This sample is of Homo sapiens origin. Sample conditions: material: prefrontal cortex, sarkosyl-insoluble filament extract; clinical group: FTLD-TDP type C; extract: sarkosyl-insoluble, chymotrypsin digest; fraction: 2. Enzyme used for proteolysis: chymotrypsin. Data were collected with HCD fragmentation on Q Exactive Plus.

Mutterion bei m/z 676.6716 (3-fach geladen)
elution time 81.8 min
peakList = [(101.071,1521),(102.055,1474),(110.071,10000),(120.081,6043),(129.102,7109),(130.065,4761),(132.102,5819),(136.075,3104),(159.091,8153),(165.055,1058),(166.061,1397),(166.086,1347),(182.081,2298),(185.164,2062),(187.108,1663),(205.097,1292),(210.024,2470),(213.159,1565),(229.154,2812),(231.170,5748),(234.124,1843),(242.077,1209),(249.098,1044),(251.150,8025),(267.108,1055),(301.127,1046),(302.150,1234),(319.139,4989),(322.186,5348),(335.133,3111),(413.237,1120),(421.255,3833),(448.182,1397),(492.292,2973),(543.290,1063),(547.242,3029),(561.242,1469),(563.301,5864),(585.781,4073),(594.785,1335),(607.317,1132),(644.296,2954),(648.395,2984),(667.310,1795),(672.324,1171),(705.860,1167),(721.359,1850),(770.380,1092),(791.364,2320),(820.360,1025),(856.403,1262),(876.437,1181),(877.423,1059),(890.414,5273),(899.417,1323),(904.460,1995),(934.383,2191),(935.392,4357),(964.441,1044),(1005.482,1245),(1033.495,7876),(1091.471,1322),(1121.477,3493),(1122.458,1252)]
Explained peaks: 132.102 is y1, 231.170 is y2, 251.150 is b2, 322.186 is b3, 421.255 is b4, 492.292 is b5, 607.317 is b6, 721.359 is b7, 964.441 is b9, 899.417 is b17++, 213.159 is y2-H2O, 890.414 is b17-H2O++, 101.071 is imm Q, 102.055 is imm E, 110.071 is imm H, 120.081 is imm F
Call: IHAVAN(+0.98)NQDKLGFEDGSVL
Conf.: favoured
Alternatives: IHAVANN(+0.98)QDKLGFEDGSVL (outside chance)
Localization is not certain.
Protein match: Ubiquitin carboxyl-terminal hydrolase isozyme L1 (UCHL1, P09936)
Location: 96-114
Species: Homo sapiens
Measured neutral mass: 2026.993 Da